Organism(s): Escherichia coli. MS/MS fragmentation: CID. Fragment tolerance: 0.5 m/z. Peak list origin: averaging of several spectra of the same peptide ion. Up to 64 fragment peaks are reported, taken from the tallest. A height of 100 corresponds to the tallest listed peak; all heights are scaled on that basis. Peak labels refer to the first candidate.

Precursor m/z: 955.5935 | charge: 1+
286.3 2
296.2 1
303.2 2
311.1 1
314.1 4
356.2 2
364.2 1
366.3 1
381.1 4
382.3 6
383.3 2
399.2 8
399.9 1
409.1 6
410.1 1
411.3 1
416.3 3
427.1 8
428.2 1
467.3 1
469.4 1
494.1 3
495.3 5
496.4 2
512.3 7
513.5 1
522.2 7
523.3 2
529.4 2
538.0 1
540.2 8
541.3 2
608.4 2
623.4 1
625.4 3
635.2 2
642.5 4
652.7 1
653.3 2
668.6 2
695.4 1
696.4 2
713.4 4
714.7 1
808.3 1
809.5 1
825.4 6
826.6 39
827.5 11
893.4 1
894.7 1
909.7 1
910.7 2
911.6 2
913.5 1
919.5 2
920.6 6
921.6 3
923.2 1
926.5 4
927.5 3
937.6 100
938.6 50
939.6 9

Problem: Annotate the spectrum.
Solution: 826.6 y7, 427.1 b4, 399.2 a4 or y3-NH3, 937.6 p-H2O, 428.2 b4 M+1, 827.5 y7 M+1

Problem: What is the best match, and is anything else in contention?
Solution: EIALILQR
Estimated probability: 0.99

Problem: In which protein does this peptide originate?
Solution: 30S ribosome-binding factor (rbfA, P0A7G2), residues 18 to 25.

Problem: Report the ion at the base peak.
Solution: m/z: 937.6 | Ion: p-H2O | Description: the whole peptide after loss of water